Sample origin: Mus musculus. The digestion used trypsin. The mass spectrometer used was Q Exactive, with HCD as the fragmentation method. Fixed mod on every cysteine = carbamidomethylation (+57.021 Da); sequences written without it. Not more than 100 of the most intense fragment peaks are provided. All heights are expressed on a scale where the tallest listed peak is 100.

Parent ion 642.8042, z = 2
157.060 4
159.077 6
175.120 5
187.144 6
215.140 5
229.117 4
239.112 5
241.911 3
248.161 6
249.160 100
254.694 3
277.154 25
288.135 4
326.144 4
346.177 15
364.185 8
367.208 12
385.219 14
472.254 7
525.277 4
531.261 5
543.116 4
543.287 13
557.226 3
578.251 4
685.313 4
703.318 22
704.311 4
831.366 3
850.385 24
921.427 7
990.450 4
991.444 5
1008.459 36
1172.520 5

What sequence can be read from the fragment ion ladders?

Precursor: m/z 642.8042; charge: 2+; neutral mass: 1283.594 Da.

y series, read from the C-terminus, starting from water plus a proton (19.018):
y2 248.161: +229.143 = perhaps K + T (order unknown)
y3 385.219: +137.058 = H
y4 472.254: +87.035 = S
y5 543.287: +71.033 = A
y6 703.318: +160.031 = C(+57.02)
y7 850.385: +147.067 = F
y8 921.427: +71.042 = A
y9 1008.459: +87.032 = S
Spacing between the final y ion and MH+: 276.14 = perhaps L/I + Y (order unknown)

b series, reading in from the N-terminus, initial value a proton (1.007):
b2 277.154: +276.147 = perhaps L/I + Y (order unknown)
b3 364.185: +87.031 = S

From these steps alone: <276.147>SAFCASH<229.143>.

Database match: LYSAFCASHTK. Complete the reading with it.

Gap 276.147 -> LY (276.147)
Gap 229.143 -> TK (229.143)
Total: 1283.597 Da calculated, 1283.594 Da from the precursor.

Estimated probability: 0.99
Marked peaks:
SA internal	159.077
HT internal	239.112
y2	248.161
a2	249.160
b2	277.154
SHT internal	326.144
b3-H2O	346.177
b3	364.185
y3-H2O	367.208
y3	385.219
y4	472.254
y5-H2O	525.277
y5	543.287
y6-H2O	685.313
y6	703.318
y7	850.385
y8	921.427
y9-H2O	990.450
y9	1008.459